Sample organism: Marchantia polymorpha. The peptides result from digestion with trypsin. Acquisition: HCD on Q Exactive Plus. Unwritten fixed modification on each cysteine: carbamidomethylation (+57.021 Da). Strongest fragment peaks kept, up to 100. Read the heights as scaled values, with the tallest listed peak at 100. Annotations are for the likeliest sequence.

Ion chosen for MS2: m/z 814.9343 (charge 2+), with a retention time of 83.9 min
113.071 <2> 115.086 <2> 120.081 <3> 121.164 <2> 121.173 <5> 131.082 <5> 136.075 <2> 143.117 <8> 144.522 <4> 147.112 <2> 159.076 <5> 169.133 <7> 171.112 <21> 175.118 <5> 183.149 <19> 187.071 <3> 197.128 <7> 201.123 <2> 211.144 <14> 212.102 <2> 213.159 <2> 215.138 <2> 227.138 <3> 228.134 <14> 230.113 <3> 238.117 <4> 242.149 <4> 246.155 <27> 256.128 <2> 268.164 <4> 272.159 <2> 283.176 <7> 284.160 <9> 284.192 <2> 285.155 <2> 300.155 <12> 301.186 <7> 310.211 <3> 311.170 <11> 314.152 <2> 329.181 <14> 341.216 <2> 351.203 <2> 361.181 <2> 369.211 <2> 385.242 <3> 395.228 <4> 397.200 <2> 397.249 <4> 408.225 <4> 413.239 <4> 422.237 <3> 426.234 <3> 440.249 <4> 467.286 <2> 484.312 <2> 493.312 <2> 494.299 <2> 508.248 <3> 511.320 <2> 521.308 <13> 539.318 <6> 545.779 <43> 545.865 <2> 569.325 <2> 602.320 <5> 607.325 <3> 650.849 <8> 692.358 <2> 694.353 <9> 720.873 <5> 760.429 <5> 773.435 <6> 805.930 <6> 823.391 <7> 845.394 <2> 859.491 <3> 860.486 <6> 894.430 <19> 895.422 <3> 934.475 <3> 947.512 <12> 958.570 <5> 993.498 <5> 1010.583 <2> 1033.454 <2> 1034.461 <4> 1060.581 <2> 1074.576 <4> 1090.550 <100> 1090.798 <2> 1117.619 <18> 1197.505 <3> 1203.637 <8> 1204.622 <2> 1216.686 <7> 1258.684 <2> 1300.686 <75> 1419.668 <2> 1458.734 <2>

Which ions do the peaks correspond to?
120.081 (F immonium) | 131.082 (internal GT-CO) | 143.117 (a2) | 159.076 (internal GT) | 169.133 (internal PV-CO) | 171.112 (b2) | 175.118 (y1) | 183.149 (internal PL-CO) | 197.128 (internal PV) | 211.144 (internal PL) | 212.102 (internal AGT-H2O) | 228.134 (b3) | 230.113 (internal AGT) | 238.117 (internal GTP-H2O) | 246.155 (y2) | 256.128 (internal GTP) | 268.164 (internal PVA) | 301.186 (a4) | 310.211 (internal LPV) | 311.170 (b4-H2O) | 329.181 (b4) | 361.181 (y3) | 369.211 (internal GTPL) | 408.225 (b5-H2O) | 426.234 (b5) | 508.248 (y4) | 511.320 (a6) | 521.308 (b6-H2O) | 539.318 (b6) | 545.779 (y10++) | 602.320 (y11++) | 607.325 (y5) | 650.849 (y12++) | 692.358 (y13-H2O++) | 694.353 (y6) | 720.873 (y14-H2O++) | 805.930 (prec-H2O++) | 823.391 (y7) | 894.430 (y8) | 993.498 (y9) | 1090.550 (y10) | 1203.637 (y11) | 1300.686 (y12)

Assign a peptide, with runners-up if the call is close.
1) VAGTPLPVAESVFDAR (confidence 0.99)
Probable second peptide in the scan: EGLLVGISSGAATAAAIK/2 at m/z 814.97, with 147.112 (y1) | 187.071 (b2) | 300.155 (b3) | 413.239 (b4) | 569.325 (b6) | 860.486 (y10) | 947.512 (y11) | 1117.619 (y13) | 1216.686 (y14)